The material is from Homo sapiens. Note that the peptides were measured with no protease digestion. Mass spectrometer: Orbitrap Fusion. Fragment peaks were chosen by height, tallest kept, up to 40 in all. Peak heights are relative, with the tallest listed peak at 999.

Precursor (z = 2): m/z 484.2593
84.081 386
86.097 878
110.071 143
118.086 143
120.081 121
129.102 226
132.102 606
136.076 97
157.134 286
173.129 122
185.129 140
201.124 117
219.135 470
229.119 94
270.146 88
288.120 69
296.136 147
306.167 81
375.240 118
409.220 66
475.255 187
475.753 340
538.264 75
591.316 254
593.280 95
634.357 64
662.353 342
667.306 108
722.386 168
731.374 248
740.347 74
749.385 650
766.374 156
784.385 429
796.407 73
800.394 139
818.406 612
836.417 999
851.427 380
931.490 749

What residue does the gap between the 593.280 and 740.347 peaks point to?
Gap of 147.067 observed, consistent with residue mass 147.068 for phenylalanine (F).

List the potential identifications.
KVFSEASSL
Chance of being right: 0.99

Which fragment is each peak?
y1 132.102, y2 219.135, y3 306.167, y6 593.280, y7 740.347, b3 375.240, b5 591.316, b6 662.353, b7 749.385, b8 836.417, y2-H2O 201.124, b7-H2O 731.374, b8-H2O 818.406, a6 634.357, p-H2O^2+ 475.255, int SEA 288.120, K-NH3 immonium 84.081, L/I immonium 86.097, F immonium 120.081

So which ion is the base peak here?
m/z 836.417 represents b8, namely the first 8 residues (KVFSEASS), charge 1+.

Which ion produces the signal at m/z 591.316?
Peak m/z 591.316 -> b5: the first 5 residues (KVFSE), charge 1+.

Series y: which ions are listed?
y1, y2, y3, y6 and y7.